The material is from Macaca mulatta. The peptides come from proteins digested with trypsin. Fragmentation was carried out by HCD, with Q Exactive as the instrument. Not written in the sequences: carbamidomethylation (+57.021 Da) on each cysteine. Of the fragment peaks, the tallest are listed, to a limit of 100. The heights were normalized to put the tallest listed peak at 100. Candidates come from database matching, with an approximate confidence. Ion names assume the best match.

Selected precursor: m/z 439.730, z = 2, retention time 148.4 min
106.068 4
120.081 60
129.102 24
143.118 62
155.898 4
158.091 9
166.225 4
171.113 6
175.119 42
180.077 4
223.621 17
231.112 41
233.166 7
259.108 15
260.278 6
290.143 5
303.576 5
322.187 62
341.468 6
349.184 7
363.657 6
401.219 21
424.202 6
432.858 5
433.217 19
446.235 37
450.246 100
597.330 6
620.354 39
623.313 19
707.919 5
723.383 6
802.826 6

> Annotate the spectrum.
[(175.119, "y1 +R"), (322.187, "y2 +F"), (450.246, "y3 +Q"), (620.354, "y5 +GI"), (259.108, "b2 +[Gln->pyro-Glu]-QF"), (158.091, "y1-NH3"), (433.217, "y3-NH3"), (231.112, "a2"), (143.118, "int. GI-CO"), (171.113, "int. GI"), (120.081, "immonium F")]

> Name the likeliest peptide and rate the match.
[Gln->pyro-Glu]-QFGIQFR, probable, 95%

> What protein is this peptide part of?
Reelin (RELN, A0A1D5RDB7), residues 834 to 840; the same sequence is also encoded elsewhere (other genes: 1).

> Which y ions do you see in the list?
y1, y2, y3 and y5.

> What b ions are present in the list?
b2.

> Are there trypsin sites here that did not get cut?
Missed cleavages: none.